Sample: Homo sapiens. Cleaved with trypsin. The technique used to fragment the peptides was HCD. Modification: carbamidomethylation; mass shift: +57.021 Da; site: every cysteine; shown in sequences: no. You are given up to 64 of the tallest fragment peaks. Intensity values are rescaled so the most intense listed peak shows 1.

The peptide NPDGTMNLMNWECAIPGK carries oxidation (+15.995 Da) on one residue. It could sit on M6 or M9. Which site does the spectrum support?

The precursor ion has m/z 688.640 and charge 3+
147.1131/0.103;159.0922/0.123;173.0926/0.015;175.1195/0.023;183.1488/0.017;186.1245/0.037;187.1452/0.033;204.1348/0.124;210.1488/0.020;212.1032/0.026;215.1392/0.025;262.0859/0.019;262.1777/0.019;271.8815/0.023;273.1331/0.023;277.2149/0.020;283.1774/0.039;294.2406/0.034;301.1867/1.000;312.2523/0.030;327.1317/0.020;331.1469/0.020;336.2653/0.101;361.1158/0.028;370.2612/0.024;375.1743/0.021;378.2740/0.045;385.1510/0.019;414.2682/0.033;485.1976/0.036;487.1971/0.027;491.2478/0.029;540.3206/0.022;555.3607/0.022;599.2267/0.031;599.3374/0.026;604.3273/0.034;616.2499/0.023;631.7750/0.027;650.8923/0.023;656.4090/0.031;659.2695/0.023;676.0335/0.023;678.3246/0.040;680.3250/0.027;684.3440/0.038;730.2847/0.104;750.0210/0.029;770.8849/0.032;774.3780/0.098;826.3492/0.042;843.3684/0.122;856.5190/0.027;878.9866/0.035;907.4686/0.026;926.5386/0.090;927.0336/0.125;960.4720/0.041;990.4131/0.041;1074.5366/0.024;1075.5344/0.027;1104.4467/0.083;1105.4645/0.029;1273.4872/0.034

The modified residue is M9: NPDGTMNLM[Oxidation]NWECAIPGK. A fit to b(6) at 616.2499, b(7) at 730.2847 and b(8) at 843.3684 is obtained with M9 and not with M6.

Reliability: 99%
Peak identities:
mz,ion
301.19,y(3)
204.13,y(2)
159.09,imm(W)
843.37,b(8)
730.28,b(7)
147.11,y(1)
774.38,y(7)
1104.45,b(10)
826.35,b(8)-NH3
960.47,y(8)
990.41,b(9)
283.18,y(3)-H2O
186.12,y(2)-H2O
485.20,b(5)
1273.49,b(11)-NH3
414.27,y(4)
361.12,int. ECA
212.10,b(2)
616.25,b(6)
327.13,b(3)
262.09,int. M[Oxidation]N